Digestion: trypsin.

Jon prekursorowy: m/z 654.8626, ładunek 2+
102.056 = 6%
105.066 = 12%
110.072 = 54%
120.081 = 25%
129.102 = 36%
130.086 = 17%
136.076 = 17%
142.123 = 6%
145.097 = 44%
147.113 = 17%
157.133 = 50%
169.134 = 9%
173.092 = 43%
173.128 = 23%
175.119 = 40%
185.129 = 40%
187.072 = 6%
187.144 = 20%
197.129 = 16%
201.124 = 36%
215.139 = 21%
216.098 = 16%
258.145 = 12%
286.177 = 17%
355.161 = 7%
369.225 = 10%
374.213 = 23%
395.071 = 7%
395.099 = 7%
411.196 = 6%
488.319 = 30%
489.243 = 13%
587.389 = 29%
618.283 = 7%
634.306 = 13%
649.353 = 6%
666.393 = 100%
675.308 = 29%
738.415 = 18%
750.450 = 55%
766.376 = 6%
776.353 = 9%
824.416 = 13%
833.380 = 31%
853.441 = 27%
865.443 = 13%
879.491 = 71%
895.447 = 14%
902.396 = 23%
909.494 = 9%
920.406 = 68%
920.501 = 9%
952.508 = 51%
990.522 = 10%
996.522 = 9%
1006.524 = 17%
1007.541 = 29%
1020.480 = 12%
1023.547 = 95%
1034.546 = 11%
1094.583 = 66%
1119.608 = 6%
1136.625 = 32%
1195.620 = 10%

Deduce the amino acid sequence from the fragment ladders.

The neutral mass is 1307.711 Da for the 2+ precursor at m/z 654.8626.

y ions read from the C-terminal end; the starting point is water plus a proton (19.018):
y1 175.119: +156.101 = R
y 488.319: +313.200 = a gap of unknown composition
y 587.389: +99.070 = V
y 750.450: +163.061 = Y
y 879.491: +129.041 = E
y 1007.541: +128.050 = Q
y 1094.583: +87.042 = S
y 1195.620: +101.037 = T
MH+ minus the last y ion: 113.10 = L/I

The steps fix LTSQEYV(313.200 Da)R, where a mass stands for residues that they leave open. Each L may be isoleucine.

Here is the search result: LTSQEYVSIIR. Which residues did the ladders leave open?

313.200: SII, 313.200 by calculation
The whole peptide comes to 1307.709 Da, against 1307.711 measured.

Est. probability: 99%
Matched peaks:
- 175.12: y1
- 488.32: y4
- 587.39: y5
- 750.45: y6
- 879.49: y7
- 1007.54: y8
- 1094.58: y9
- 1195.62: y10
- 215.14: b2
- 990.52: y8-NH3
- 197.13: b2-H2O
- 187.14: a2
- 102.06: immonium E
- 136.08: immonium Y
Probable co-eluting peptide: ALVDDTQSLVSGTGEDQAR/3 at m/z 654.65, with b2 185.13, y3 374.21, y4 489.24, y5 618.28, y6 675.31, y7 776.35, y9 920.41